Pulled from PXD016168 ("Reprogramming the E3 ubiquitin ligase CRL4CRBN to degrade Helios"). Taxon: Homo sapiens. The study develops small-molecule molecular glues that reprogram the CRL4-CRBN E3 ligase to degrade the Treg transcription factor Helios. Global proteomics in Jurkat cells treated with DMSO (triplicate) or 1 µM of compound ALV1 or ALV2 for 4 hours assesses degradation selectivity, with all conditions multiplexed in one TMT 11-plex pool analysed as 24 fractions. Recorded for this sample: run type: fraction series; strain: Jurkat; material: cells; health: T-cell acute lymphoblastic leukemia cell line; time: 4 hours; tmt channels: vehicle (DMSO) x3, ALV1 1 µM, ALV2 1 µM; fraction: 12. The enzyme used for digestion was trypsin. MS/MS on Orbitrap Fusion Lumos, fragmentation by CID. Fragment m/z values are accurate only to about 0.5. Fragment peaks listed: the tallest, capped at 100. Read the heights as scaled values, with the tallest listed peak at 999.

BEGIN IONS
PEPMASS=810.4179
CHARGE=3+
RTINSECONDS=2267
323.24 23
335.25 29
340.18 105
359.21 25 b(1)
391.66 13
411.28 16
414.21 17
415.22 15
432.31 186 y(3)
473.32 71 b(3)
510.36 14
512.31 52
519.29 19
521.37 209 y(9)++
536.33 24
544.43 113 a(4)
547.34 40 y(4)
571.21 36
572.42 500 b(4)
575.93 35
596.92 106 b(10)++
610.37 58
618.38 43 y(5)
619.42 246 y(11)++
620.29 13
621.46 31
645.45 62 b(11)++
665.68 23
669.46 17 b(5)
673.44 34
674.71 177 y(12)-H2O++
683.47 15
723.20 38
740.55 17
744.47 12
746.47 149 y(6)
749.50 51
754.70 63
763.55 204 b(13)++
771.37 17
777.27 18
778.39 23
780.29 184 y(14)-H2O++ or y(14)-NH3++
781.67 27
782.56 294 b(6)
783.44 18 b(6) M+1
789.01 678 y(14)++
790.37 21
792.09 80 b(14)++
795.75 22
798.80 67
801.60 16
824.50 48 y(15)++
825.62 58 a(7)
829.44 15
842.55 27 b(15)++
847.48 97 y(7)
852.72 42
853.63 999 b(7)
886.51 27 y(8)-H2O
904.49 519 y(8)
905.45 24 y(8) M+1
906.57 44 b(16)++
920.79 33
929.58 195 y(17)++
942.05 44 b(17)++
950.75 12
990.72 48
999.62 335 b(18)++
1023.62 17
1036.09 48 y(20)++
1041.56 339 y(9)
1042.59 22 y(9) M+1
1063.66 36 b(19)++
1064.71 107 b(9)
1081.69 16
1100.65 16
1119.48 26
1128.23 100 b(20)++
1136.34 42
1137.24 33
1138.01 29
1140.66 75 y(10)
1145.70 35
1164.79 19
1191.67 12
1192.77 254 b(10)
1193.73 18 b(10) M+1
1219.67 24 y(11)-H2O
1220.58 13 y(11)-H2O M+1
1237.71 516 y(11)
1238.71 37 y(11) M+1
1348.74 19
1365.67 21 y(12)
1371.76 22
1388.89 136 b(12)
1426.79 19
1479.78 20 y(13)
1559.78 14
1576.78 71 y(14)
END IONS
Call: [TMT6plex]-EGGVPLAPNQPVHGTQADQER
Match confidence: 99%
PTMs: a TMT 6/10/11-plex tag on the N-terminus; Elemental formula: C100[13C]4H166N31[15N]O35; Mass error: +0.9 ppm; Share of listed intensity explained: 84%; Protein: Autophagy-related protein 13 (ATG13, O75143); Residues: 307-327; Neutral mass: 2428.232 Da